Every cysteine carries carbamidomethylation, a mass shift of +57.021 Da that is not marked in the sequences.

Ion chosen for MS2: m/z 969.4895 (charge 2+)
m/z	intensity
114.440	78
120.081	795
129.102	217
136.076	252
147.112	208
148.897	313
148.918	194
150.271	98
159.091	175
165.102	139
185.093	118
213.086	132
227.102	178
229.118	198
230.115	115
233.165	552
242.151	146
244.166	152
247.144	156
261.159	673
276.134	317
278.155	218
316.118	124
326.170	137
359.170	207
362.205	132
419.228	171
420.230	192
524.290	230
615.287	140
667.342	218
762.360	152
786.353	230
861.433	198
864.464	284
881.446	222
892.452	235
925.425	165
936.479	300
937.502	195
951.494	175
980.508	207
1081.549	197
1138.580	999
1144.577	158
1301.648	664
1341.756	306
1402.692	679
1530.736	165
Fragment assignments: 120.08 = F immonium, 129.10 = y1-H2O, 136.08 = Y immonium, 147.11 = y1, 229.12 = VE internal, 230.12 = QT internal, 233.17 = a2, 247.14 = VF internal, 261.16 = b2, 276.13 = FQ internal, 278.16 = y2, 524.29 = y4, 881.45 = y7, 980.51 = y8, 1081.55 = y9, 1138.58 = y10, 1301.65 = y11, 1402.69 = y12, 1530.74 = y13
Interpretation: LFFQTYGTVEEVFVMK 99%
Modifications: none
Molecular formula: C93H136N18O25S
Calculated monoisotopic mass: 1936.9645 Da
Precursor mass error: -0.0 ppm
Intensity explained: 56%
Bonds covered: 11 of 15
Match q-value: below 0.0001
Taxon: Toxoplasma gondii
Observed mass: 1936.964 Da
Order not fixed by the main ion series: L1-F2, E10-V12, F13-V14

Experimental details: The specimen is from Toxoplasma gondii ME49. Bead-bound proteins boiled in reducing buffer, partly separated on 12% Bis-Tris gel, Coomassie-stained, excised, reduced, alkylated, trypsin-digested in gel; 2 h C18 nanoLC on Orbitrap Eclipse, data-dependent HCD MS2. The sample: strain: ME49; extract: in-gel tryptic digest. Digestion: trypsin. MS used: Orbitrap Eclipse.